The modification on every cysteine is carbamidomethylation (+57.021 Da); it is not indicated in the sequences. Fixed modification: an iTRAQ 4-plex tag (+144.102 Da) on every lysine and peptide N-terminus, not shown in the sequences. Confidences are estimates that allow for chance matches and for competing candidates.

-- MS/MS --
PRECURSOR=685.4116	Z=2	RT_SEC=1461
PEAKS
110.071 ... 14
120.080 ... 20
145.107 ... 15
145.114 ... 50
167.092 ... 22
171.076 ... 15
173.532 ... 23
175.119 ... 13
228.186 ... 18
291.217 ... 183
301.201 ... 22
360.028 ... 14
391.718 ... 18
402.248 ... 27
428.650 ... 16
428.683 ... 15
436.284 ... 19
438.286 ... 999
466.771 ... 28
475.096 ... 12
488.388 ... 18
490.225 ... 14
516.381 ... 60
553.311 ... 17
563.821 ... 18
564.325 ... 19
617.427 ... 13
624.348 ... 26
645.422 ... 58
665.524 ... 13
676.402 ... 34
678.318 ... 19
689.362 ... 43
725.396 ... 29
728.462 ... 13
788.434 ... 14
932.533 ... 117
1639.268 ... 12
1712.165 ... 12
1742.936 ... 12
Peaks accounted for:
  291.22 y1 +K
  438.29 y2 +F
  553.31 y3 +D
  624.35 y4 +A
  725.40 y5 +T
  563.82 y7++ +KE
  516.38 b2 +VK
  645.42 b3 +E
  932.53 b6 +TAD
  466.77 b6++
  728.46 b4-H2O
  488.39 a2
  617.43 a3
  676.40 p-H2O++
  402.25 int. KE
  120.08 imm F
  564.33 y7++ M+1
Top candidate: VKETADFK - high
Modified residues: only the fixed ones
Chemical formula: C54[13C]9H104N13[15N]3O17
Calculated mass: 1368.7978 Da
Precursor error: +7.9 ppm
Bonds covered: 7 of 7
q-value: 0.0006
Precursor neutral mass: 1368.809 Da

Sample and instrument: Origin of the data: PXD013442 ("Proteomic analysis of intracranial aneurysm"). The sample derives from Homo sapiens. Conditions of this sample: material: brain vessel tissue; groups in itraq mix: control and three intracranial aneurysm subgroups (pooled). Digestion of the proteins employed trypsin. Acquired on LTQ Orbitrap with HCD.